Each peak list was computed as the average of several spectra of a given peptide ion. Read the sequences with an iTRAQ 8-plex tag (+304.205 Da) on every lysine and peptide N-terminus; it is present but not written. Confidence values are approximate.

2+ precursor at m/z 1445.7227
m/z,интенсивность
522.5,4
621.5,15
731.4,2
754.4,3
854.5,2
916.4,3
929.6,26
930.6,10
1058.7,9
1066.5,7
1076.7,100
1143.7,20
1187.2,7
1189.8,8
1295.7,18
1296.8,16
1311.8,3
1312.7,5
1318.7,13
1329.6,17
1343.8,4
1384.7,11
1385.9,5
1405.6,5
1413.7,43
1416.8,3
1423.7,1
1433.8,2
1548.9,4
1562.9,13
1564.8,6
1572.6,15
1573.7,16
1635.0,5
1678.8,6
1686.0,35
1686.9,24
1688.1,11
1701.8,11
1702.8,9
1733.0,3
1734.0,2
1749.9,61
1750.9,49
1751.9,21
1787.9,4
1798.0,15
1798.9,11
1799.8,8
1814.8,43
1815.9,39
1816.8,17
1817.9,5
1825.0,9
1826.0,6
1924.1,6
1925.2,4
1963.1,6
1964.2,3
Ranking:
- AQEEM[+15.9949]AHLLYGADPDVVQPMTVR | 0.90
Modifications: oxidation on M5
Theoretical neutral mass: 2889.4308 Da
Explained intensity: 22%
Bond coverage: 6 of 22
Source protein: GDSL esterase/lipase ESM1 (ESM1, Q9LJG3)
Position in protein: 332-354
Protein's organism: Arabidopsis thaliana
What each peak is:
1749.9  b13
1750.9  b13 isotope
929.6  y8
1384.7  y13
930.6  y8 isotope
1385.9  y13 isotope
1635.0  b12
1343.8  b9
1733.0  b13-NH3
731.4  y6
1734.0  b13-NH3 isotope

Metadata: The origin of the sample is Arabidopsis thaliana. Fragment ions were generated by CID. Expect fragment mass errors of up to 0.5 m/z.